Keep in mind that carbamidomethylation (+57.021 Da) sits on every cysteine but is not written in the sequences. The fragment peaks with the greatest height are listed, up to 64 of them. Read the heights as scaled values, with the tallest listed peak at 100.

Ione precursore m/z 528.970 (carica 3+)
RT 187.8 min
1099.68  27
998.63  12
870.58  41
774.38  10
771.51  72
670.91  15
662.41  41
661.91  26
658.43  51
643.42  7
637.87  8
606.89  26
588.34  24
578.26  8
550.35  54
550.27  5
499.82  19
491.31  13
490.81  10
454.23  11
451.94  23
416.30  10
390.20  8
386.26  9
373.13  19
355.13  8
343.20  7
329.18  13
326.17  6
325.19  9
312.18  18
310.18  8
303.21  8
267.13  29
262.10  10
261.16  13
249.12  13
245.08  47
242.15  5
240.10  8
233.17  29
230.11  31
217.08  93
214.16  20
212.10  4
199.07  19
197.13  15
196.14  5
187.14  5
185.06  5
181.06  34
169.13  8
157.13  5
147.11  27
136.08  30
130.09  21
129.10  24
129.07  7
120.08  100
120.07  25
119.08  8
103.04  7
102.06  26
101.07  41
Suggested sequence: DEQITQVLELLRK
Match confidence: firm
Modified residues: none; Monoisotopic mass: 1583.8883 Da; Bonds covered: 10 of 12; From protein: GTPase IMAP family member 8 (GIMAP8, Q8ND71); Position in protein: 176-188; Taxon: Homo sapiens; Order not fixed by the main ion series: D1-E2, E9-L10
Assignments: 101.07 = immonium Q, 102.06 = immonium E, 129.10 = y1-H2O, 130.09 = y1-NH3, 147.11 = y1, 212.10 = int(TQ-H2O), 214.16 = int(QI-CO), 217.08 = a2, 230.11 = int(TQ), 242.15 = int(QI), 245.08 = b2, 303.21 = y2, 325.19 = int(QIT-H2O), 329.18 = int(TQV), 343.20 = int(QIT), 355.13 = b3-H2O, 373.13 = b3, 386.26 = y6 2+, 416.30 = y3, 490.81 = y8-H2O 2+, 491.31 = y8-NH3 2+, 499.82 = y8 2+, 550.35 = y9 2+, 606.89 = y10 2+, 658.43 = y5, 661.91 = y11-H2O 2+, 662.41 = y11-NH3 2+, 670.91 = y11 2+, 771.51 = y6, 870.58 = y7, 998.63 = y8, 1099.68 = y9

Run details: The biological material was derived from Homo sapiens. Conditions of this sample: method: Q Exactive, LC-MS/MS. Digested with trypsin. These are HCD spectra.